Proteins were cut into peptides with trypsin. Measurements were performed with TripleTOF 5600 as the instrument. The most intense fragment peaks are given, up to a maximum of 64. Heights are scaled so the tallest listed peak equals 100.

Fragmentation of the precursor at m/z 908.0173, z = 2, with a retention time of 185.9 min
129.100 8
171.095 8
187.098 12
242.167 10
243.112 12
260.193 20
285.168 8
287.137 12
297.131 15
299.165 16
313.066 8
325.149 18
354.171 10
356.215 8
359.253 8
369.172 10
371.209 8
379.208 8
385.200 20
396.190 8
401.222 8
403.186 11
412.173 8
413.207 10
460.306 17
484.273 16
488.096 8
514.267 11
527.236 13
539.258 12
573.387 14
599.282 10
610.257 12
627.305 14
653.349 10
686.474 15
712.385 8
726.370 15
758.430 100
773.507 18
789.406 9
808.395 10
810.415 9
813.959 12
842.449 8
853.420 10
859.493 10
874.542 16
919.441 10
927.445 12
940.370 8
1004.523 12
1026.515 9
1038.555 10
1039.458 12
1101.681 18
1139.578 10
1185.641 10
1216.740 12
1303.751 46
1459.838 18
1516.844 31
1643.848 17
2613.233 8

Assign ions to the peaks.
y1-H2O	129.100
y2	260.193
b3	299.165
b5-NH3	396.190
b5	413.207
y4	460.306
y5	573.387
y6	686.474
y7	773.507
y16-H2O^2	813.959
y8	874.542
y10	1101.681
y12	1303.751
y14	1459.838
y15	1516.844

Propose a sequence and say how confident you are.
VAQGGVSDNLTSLLTVLK - very high, 99%

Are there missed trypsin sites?
No.

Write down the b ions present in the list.
b3 and b5.